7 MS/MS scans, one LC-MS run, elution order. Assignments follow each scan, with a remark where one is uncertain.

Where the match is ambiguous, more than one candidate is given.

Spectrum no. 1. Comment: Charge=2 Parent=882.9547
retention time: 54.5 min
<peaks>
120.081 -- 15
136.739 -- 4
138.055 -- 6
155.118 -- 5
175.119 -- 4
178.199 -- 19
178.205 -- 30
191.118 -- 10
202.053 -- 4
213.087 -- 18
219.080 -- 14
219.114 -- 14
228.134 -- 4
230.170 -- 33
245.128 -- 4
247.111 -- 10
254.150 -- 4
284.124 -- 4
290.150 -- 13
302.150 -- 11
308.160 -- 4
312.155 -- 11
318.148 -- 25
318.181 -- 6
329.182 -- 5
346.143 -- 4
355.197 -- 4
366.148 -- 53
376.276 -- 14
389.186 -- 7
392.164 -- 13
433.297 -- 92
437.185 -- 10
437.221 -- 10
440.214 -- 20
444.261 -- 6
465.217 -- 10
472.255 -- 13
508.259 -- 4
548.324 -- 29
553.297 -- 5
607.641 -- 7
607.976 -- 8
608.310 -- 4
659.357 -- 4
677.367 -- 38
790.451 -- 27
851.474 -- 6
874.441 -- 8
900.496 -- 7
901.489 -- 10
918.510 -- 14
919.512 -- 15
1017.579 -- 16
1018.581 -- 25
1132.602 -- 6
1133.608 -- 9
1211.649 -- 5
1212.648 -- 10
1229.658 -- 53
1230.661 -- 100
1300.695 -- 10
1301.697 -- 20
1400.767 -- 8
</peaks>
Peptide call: FAM[Oxidation]VAPDVQIEDGK[TMT6plex]
Confidence: 0.99
Other contenders: nothing close
Mods: oxidation on M3 and a TMT 6/10/11-plex tag on K14
Monoisotopic mass: 1763.8967 Da
Precursor mass error: -1.0 ppm
Source protein: SUMO-activating enzyme subunit 2 (Uba2, Q9Z1F9)
Labelled peaks: 376.276 [y1]; 433.297 [y2]; 548.324 [y3]; 677.367 [y4]; 790.451 [y5]; 918.510 [y6]; 1017.579 [y7]; 1132.602 [y8]; 1229.658 [y9]; 1300.695 [y10]; 219.114 [b2]; 366.148 [b3]; 465.217 [b4]; 659.357 [y4-H2O]; 900.496 [y6-H2O]; 901.489 [y6-NH3]; 1211.649 [y9-H2O]; 302.150 [b3-CH4SO]; 472.255 [b5-CH4SO]; 191.118 [a2]; 437.221 [a4]; 874.441 [prec-NH3++]; 213.087 [internal-PD]; 219.080 [internal-AM[Oxidation]]; 228.134 [internal-VQ]; 247.111 [internal-M[Oxidation]V]; 284.124 [internal-APD]; 312.155 [internal-PDV]; 318.148 [internal-AM[Oxidation]V]; 389.186 [internal-AM[Oxidation]VA]; 440.214 [internal-PDVQ]; 553.297 [internal-PDVQI]; 120.081 [immonium F]; 230.170 [tag ion]; 919.512 [y6 isotope]

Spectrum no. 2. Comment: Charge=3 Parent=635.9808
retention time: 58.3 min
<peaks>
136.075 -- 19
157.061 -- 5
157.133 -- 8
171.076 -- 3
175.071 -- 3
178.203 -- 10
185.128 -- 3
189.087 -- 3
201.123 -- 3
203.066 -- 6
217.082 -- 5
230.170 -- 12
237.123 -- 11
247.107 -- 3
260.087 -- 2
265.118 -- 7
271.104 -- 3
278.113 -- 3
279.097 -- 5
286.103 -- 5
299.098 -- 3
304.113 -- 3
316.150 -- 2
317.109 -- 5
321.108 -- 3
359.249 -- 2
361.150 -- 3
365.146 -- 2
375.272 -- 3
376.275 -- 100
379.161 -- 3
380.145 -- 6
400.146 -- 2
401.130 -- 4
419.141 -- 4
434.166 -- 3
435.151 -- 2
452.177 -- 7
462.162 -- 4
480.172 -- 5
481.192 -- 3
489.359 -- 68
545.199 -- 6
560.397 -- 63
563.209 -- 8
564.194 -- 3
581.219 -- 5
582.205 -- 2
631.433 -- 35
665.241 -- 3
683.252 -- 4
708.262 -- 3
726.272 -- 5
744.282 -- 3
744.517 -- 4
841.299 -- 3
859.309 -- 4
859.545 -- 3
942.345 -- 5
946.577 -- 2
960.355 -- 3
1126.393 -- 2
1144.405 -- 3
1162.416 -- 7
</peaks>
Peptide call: SDGGYTYDTSDLAAIK[TMT6plex]
Confidence: 0.99
Other contenders: nothing close
Mods: a TMT 6/10/11-plex tag on K16
Monoisotopic mass: 1904.9206 Da
Precursor mass error: -0.0 ppm
Source protein: Arginine--tRNA ligase, cytoplasmic (Rars1, Q9D0I9)
Labelled peaks: 376.275 [y1]; 489.359 [y2]; 560.397 [y3]; 631.433 [y4]; 744.517 [y5]; 859.545 [y6]; 946.577 [y7]; 203.066 [b2]; 260.087 [b3]; 317.109 [b4]; 480.172 [b5]; 581.219 [b6]; 744.282 [b7]; 859.309 [b8]; 960.355 [b9]; 1162.416 [b11]; 359.249 [y1-NH3]; 299.098 [b4-H2O]; 462.162 [b5-H2O]; 563.209 [b6-H2O]; 726.272 [b7-H2O]; 841.299 [b8-H2O]; 942.345 [b9-H2O]; 1144.405 [b11-H2O]; 175.071 [a2]; 452.177 [a5]; 157.133 [internal-LA-CO]; 171.076 [internal-TS-H2O]; 185.128 [internal-LA]; 189.087 [internal-TS]; 217.082 [internal-DT]; 237.123 [internal-YT-CO]; 247.107 [internal-YT-H2O]; 265.118 [internal-YT]; 278.113 [internal-GGY]; 279.097 [internal-YD]; 286.103 [internal-DTS-H2O]; 304.113 [internal-DTS]; 316.150 [internal-SDL]; 379.161 [internal-GGYT]; 380.145 [internal-TYD]; 419.141 [internal-DTSD]; 481.192 [internal-TYDT]; 136.075 [immonium Y]; 230.170 [tag ion]

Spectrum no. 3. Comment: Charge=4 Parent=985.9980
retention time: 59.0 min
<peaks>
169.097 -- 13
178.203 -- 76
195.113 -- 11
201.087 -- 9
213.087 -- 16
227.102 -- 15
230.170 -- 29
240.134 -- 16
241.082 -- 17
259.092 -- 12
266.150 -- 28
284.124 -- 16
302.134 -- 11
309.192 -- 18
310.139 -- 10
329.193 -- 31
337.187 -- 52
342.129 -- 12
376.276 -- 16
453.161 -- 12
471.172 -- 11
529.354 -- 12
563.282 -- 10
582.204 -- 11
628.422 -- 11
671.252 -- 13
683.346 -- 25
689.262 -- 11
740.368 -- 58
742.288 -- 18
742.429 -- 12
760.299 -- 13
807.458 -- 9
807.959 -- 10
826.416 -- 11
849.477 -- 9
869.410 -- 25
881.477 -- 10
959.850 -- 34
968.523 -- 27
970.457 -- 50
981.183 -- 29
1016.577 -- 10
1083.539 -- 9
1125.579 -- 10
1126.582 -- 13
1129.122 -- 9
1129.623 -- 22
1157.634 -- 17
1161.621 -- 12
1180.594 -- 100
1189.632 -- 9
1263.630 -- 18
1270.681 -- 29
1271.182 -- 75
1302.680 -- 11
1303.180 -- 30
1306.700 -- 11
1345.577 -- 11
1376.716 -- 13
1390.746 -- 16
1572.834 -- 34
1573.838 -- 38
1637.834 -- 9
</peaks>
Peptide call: EEETEAAIGAPPAAPEGPETK[TMT6plex]PVLM[Oxidation]PLTEGPGAEGPR
Confidence: 0.80
Other contenders: nothing close
Labelled peaks: 329.193 [y3]; 683.346 [y7]; 740.368 [y8]; 869.410 [y9]; 970.457 [y10]; 1083.539 [y11]; 1180.594 [y12]; 1189.632 [y21++]; 1302.680 [y23++]; 259.092 [b2]; 689.262 [b6]; 760.299 [b7]; 1263.630 [y13-CH4SO]; 1376.716 [y14-CH4SO]; 1572.834 [y16-CH4SO]; 1157.634 [y21-CH4SO++]; 1270.681 [y23-CH4SO++]; 241.082 [b2-H2O]; 471.172 [b4-H2O]; 671.252 [b6-H2O]; 742.288 [b7-H2O]; 240.134 [internal-PAA]; 266.150 [internal-APP]; 284.124 [internal-PEG]; 302.134 [internal-TEA]; 337.187 [internal-APPA]; 563.282 [internal-PPAAPE]; 230.170 [tag ion]; 1271.182 [y23-CH4SO++ isotope]; 1303.180 [y23++ isotope]; 1573.838 [y16-CH4SO isotope]

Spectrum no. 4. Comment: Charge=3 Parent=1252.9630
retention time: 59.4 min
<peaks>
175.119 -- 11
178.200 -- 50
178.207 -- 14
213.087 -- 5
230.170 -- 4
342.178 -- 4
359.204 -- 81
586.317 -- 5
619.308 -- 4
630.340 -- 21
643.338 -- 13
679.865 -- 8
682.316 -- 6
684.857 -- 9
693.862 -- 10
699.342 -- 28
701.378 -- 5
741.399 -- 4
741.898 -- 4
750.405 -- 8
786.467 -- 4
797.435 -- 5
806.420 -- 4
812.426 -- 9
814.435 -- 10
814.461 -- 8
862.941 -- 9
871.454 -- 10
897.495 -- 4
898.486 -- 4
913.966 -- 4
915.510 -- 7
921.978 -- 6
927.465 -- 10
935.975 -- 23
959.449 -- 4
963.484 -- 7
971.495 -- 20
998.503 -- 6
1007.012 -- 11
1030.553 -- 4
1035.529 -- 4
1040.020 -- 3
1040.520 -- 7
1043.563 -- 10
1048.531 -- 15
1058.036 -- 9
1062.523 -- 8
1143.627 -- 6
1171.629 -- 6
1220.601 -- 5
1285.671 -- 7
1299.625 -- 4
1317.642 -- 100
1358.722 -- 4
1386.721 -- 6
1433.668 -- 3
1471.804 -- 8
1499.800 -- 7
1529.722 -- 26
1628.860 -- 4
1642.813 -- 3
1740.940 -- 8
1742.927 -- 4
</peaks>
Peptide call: [TMT6plex]-REDAITQQNTIQNEAATLPDPGTSYLPQDPSR picked at isotope +1
Confidence: 0.99
Other contenders: nothing close
Mods: a TMT 6/10/11-plex tag on the N-terminus
Monoisotopic mass: 3754.8601 Da
Source protein: PRKC apoptosis WT1 regulator protein (Pawr, Q925B0)
Labelled peaks: 175.119 [y1]; 359.204 [y3]; 699.342 [y6]; 812.426 [y7]; 1062.523 [y9]; 1220.601 [y11]; 1317.642 [y12]; 1529.722 [y14]; 1642.813 [y15]; 630.340 [b3]; 701.378 [b4]; 814.461 [b5]; 915.510 [b6]; 1043.563 [b7]; 1171.629 [b8]; 586.317 [b8++]; 1285.671 [b9]; 643.338 [b9++]; 1386.721 [b10]; 693.862 [b10++]; 1499.800 [b11]; 750.405 [b11++]; 814.435 [b12++]; 871.454 [b13++]; 935.975 [b14++]; 971.495 [b15++]; 1007.012 [b16++]; 342.178 [y3-NH3]; 682.316 [y6-NH3]; 1299.625 [y12-H2O]; 797.435 [b5-NH3]; 897.495 [b6-H2O]; 898.486 [b6-NH3]; 684.857 [b10-H2O++]; 741.399 [b11-H2O++]; 741.898 [b11-NH3++]; 862.941 [b13-NH3++]; 927.465 [b14-NH3++]; 998.503 [b16-NH3++]; 1048.531 [b17-H2O++]; 786.467 [a5]; 1143.627 [a8]; 1358.722 [a10]; 1471.804 [a11]; 213.087 [internal-PD]; 619.308 [internal-PGTSYL]; 230.170 [tag ion]

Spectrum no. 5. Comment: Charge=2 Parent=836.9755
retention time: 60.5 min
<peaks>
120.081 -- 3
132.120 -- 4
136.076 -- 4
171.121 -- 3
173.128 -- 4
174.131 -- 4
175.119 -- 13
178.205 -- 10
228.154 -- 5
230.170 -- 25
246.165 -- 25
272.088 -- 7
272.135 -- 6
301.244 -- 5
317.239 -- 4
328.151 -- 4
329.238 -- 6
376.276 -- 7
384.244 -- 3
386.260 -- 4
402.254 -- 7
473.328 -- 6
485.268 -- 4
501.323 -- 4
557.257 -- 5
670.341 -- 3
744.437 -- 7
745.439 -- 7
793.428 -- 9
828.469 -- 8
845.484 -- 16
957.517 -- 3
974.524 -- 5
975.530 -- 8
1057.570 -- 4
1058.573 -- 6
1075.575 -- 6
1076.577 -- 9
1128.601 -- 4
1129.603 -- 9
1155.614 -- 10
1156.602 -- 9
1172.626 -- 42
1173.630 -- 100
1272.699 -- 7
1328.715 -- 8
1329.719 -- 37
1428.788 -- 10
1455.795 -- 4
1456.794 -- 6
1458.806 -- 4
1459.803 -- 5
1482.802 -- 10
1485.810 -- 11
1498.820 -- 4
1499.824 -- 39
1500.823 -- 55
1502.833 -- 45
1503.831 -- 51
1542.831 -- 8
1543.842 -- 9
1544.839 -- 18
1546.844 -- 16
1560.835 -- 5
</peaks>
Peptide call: unassigned

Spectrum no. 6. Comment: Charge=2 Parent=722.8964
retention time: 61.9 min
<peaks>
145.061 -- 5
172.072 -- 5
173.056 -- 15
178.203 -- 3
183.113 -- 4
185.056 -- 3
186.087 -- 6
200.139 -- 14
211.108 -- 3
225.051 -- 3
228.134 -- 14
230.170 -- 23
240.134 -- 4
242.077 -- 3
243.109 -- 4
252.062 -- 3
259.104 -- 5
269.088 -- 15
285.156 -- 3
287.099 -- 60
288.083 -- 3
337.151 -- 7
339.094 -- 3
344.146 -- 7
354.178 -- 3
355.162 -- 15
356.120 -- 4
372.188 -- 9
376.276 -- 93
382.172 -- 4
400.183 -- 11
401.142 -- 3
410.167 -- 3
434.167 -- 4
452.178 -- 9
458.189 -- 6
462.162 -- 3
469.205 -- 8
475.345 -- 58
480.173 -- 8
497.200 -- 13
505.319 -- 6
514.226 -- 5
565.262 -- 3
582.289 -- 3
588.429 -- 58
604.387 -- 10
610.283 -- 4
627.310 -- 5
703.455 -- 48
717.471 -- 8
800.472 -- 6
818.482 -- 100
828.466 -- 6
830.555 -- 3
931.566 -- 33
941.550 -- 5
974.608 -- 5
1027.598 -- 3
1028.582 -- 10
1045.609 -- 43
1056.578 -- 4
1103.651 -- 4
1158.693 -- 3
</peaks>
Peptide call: DGNINIDDLVK[TMT6plex]
Confidence: 0.99
Other contenders: nothing close
Mods: a TMT 6/10/11-plex tag on K11
Monoisotopic mass: 1443.7772 Da
Precursor mass error: +0.7 ppm
Source protein: Mitochondrial proton/calcium exchanger protein (Letm1, Q9Z2I0)
Labelled peaks: 376.276 [y1]; 475.345 [y2]; 588.429 [y3]; 703.455 [y4]; 818.482 [y5]; 931.566 [y6]; 1045.609 [y7]; 1158.693 [y8]; 173.056 [b2]; 287.099 [b3]; 400.183 [b4]; 514.226 [b5]; 627.310 [b6]; 800.472 [y5-H2O]; 1027.598 [y7-H2O]; 1028.582 [y7-NH3]; 269.088 [b3-H2O]; 382.172 [b4-H2O]; 497.200 [b5-NH3]; 610.283 [b6-NH3]; 145.061 [a2]; 259.104 [a3]; 372.188 [a4]; 172.072 [internal-GN]; 200.139 [internal-NI-CO]; 228.134 [internal-NI]; 285.156 [internal-GNI]; 344.146 [internal-IDD]; 458.189 [internal-NIDD]; 230.170 [tag ion]

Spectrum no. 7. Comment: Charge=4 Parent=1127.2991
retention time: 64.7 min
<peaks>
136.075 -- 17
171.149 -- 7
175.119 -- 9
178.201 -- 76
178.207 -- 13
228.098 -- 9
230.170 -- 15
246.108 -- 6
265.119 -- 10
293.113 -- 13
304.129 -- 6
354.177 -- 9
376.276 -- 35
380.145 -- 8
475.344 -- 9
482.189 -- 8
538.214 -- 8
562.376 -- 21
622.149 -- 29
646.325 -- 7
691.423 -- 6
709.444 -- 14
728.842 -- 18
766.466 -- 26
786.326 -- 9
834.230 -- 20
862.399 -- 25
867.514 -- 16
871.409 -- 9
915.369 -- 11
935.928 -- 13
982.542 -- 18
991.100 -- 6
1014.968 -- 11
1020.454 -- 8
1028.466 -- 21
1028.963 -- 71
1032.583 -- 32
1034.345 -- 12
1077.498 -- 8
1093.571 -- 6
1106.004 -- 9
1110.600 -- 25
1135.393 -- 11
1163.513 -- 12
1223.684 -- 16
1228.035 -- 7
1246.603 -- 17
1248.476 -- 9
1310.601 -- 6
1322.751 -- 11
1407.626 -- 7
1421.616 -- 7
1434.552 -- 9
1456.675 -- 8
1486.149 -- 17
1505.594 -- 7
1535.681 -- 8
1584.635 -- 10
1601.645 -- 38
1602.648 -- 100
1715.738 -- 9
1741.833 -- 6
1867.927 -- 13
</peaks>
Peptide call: [TMT6plex]-EEGTSEPPREN[Deamidated]GLDEGEPGDETTGQEVIVIQDTGFSVK[TMT6plex] picked at isotope +1
Confidence: 0.90
Other contenders: nothing close
Mods: a TMT 6/10/11-plex tag on the N-terminus, deamidation on N11 and a TMT 6/10/11-plex tag on K38
Monoisotopic mass: 4504.1659 Da
Source protein: Clustered mitochondria protein homolog (Cluh, Q5SW19)
Labelled peaks: 376.276 [y1]; 475.344 [y2]; 562.376 [y3]; 709.444 [y4]; 766.466 [y5]; 867.514 [y6]; 982.542 [y7]; 1110.600 [y8]; 1223.684 [y9]; 1322.751 [y10]; 646.325 [b4]; 862.399 [b6]; 1456.675 [b11]; 728.842 [b11++]; 871.409 [b14++]; 935.928 [b15++]; 1028.963 [b17++]; 1106.004 [b19++]; 1163.513 [b20++]; 1228.035 [b21++]; 1421.616 [b25++]; 1486.149 [b26++]; 1535.681 [b27++]; 1093.571 [y8-NH3]; 1020.454 [b17-NH3++]; 228.098 [internal-GTS-H2O]; 246.108 [internal-GTS]; 230.170 [tag ion]

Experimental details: Sample source (organism): Mus musculus. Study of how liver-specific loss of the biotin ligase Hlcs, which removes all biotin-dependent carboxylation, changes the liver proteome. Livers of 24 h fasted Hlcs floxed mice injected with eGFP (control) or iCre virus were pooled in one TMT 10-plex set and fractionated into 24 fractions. The digestion used trypsin. Fragmentation: HCD; instrument: Orbitrap Fusion Lumos.